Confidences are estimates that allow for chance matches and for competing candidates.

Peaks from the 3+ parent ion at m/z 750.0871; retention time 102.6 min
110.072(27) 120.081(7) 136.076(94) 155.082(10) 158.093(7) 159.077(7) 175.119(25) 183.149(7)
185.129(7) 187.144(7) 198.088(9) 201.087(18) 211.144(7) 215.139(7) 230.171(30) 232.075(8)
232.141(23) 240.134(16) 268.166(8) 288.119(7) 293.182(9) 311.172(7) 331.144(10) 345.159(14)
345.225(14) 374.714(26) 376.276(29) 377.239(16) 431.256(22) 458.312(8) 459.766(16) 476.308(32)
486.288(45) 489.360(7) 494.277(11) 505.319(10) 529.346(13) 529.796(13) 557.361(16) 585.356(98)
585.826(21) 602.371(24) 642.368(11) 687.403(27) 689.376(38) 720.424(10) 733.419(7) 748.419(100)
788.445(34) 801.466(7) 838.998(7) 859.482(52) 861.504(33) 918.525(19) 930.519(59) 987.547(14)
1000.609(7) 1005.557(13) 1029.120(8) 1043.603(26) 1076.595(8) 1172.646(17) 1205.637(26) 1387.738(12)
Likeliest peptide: (tmt)-GAQVYLGSAELAAVC(cam)ALLGR
Estimated confidence: very high, 99%
Chemical formula: C96[13C]4H167N26[15N]O29S; Precursor mass error: +6.5 ppm; Matched intensity: 68%; Bonds covered: 17 of 19; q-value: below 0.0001; Organism: Synechococcus elongatus; Neutral mass: 2247.239 Da; Residues whose order the peaks leave open: G1-Q3
Peak identities: 175.12 -> y1, 232.14 -> y2, 345.23 -> y3, 458.31 -> y4, 529.35 -> y5, 689.38 -> y6, 788.45 -> y7, 859.48 -> y8, 930.52 -> y9, 1043.60 -> y10, 1172.65 -> y11, 1387.74 -> y14, 486.29 -> b3, 585.36 -> b4, 748.42 -> b5, 861.50 -> b6, 918.53 -> b7, 1005.56 -> b8, 1076.60 -> b9, 1205.64 -> b10, 158.09 -> y1-NH3, 987.55 -> b8-H2O, 557.36 -> a4, 720.42 -> a5, 159.08 -> internal-SA, 185.13 -> internal-LA, 201.09 -> internal-AE, 232.08 -> internal-C(cam)A, 288.12 -> internal-SAE, 331.14 -> internal-AVC(cam), 345.16 -> internal-C(cam)AL, 136.08 -> immonium Y, 230.17 -> whole tag

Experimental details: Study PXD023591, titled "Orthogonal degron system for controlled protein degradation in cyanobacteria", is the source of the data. Derived from Synechococcus elongatus PCC 7942 = FACHB-805. Experimental condition: strain: PCC 7942; method: TMT labelling, nanoLC-MS/MS Q Exactive HF-X, HCD DDA; mixed conditions: uninduced, 2 h induced, 4 h induced degron system (3 replicates each). Cleavage enzyme: trypsin.